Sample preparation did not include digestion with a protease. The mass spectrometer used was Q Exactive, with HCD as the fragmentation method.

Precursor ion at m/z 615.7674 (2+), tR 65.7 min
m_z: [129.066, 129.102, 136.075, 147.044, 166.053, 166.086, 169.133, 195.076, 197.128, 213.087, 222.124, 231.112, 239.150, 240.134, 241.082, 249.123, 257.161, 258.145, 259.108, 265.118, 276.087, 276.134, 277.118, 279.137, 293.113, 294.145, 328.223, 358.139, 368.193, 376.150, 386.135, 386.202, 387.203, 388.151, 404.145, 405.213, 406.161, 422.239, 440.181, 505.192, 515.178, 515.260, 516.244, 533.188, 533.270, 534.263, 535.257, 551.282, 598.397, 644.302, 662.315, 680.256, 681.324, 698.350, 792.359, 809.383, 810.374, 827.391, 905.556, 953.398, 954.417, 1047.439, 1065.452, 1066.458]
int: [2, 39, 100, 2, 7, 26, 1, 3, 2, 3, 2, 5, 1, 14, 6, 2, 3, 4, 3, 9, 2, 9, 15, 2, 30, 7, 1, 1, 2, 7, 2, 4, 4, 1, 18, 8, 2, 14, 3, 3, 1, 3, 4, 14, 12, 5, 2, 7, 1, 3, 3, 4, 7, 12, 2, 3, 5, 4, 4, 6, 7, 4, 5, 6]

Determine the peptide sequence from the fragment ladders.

Precursor record: m/z 615.7674 | charge 2+ | neutral mass 1229.520 Da.

Beginning at water plus a proton (19.018), read the y ions from the C-terminus:
y1 166.086: +147.068 = F
y2 294.145: +128.059 = Q
y3 422.239: +128.094 = K
y4 551.282: +129.043 = E
y5 698.350: +147.068 = F
y6 827.391: +129.041 = E
From the last y ion up to MH+: 403.14 = an unassigned stretch

b ladder from the N-terminus, baseline proton = 1.007:
b2 241.082: +240.075 = maybe C + H; order not shown
b3 404.145: +163.063 = Y
b4 533.188: +129.043 = E
b5 680.256: +147.068 = F
b 1065.452: +385.196 = an unassigned stretch
Going from the last b ion to the whole peptide (MH+ minus water): 147.06 = F

Combined: {240.075}YEFEKQF. These steps give only the mass of each gap.

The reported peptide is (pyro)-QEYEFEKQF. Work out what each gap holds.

(pyro)-QE accounts for the 240.075 gap (calc. 240.075).
Peptide mass: 1229.524 Da (calculated).

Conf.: very strong, 99%
Ion assignments: 136.075 is Y immonium; 166.086 is y1; 213.087 is a2; 240.134 is int(EK-H2O); 241.082 is b2; 257.161 is int(KQ); 258.145 is int(EK); 265.118 is int(EY-CO); 276.134 is y2-H2O; 277.118 is y2-NH3; 293.113 is int(EY); 294.145 is y2; 368.193 is int(EKQ-H2O); 376.150 is a3; 386.135 is b3-H2O; 386.202 is int(EKQ); 388.151 is int(EFE-H2O); 404.145 is b3; 405.213 is y3-NH3; 406.161 is int(EFE); 422.239 is y3; 440.181 is int(YEF); 505.192 is a4; 515.178 is b4-H2O; 533.188 is b4; 533.270 is y4-H2O; 551.282 is y4; 680.256 is b5; 681.324 is y5-NH3; 698.350 is y5; 809.383 is y6-H2O; 810.374 is y6-NH3; 827.391 is y6; 1047.439 is b8-H2O; 1065.452 is b8; 1066.458 is b8 isotope